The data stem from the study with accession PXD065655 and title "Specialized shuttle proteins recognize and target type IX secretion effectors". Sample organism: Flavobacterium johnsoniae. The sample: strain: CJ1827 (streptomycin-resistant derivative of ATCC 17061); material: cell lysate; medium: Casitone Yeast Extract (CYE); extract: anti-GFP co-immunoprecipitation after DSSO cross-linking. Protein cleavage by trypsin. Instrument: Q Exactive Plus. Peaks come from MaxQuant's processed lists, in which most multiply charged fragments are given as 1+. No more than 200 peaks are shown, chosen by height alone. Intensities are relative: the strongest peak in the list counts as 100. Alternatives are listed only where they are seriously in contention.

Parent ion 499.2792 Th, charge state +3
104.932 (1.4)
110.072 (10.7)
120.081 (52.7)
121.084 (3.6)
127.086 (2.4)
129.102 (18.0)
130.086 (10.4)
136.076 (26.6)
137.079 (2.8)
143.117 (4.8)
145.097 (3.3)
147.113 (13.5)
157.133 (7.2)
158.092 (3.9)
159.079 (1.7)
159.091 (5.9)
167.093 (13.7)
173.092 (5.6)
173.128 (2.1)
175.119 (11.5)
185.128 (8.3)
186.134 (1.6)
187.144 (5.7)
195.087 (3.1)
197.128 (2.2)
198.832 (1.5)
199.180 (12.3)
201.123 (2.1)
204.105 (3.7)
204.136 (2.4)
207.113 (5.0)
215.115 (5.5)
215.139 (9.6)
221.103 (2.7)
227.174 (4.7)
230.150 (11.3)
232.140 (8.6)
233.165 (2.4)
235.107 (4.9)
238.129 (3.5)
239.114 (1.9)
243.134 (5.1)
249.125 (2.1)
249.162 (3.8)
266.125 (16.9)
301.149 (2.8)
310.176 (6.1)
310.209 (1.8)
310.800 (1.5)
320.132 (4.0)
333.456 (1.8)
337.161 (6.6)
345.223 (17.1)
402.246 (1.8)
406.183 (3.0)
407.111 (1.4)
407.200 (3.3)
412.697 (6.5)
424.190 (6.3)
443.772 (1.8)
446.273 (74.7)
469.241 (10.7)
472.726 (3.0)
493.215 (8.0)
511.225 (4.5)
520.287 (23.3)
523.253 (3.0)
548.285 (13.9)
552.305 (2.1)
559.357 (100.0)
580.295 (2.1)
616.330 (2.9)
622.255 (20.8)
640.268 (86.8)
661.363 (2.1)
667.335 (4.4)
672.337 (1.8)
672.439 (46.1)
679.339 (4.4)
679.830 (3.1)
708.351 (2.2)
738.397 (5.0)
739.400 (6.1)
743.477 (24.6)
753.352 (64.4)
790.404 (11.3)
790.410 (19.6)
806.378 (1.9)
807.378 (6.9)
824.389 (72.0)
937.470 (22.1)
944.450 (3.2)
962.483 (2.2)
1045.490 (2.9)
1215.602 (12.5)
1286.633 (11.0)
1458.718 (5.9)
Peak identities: 110.07 [immonium H] | 157.13 [internal LA-CO] | 158.09 [y1-NH3] | 167.09 [a1] | 175.12 [y1] | 185.13 [internal LA] | 187.14 [internal IT-CO] | 197.13 [internal IT-H2O] | 199.18 [internal II-CO] | 215.12 [y2-NH3] | 215.14 [internal IT] | 227.17 [internal II] | 232.14 [y2] | 238.13 [a2] | 243.13 [internal EL] | 266.13 [b2] | 337.16 [b3] | 345.22 [y3] | 406.18 [b4-H2O] | 412.70 [b8 2+] | 424.19 [b4] | 446.27 [y4] | 469.24 [b9 2+] | 493.22 [b5-H2O] | 511.23 [b5] | 559.36 [y5] | 622.26 [b6-H2O] | 640.27 [b6] | 661.36 [b13 2+] | 672.44 [y6] | 743.48 [y7] | 753.35 [b7] | 806.38 [b8-H2O] | 824.39 [b8] | 937.47 [b9]
Sequences that fit:
1) H(cam)AASSELAIITIGR, low, 55%
2) (cam)-HAASSELAIITIGR, very low, 30%
Localization is not certain.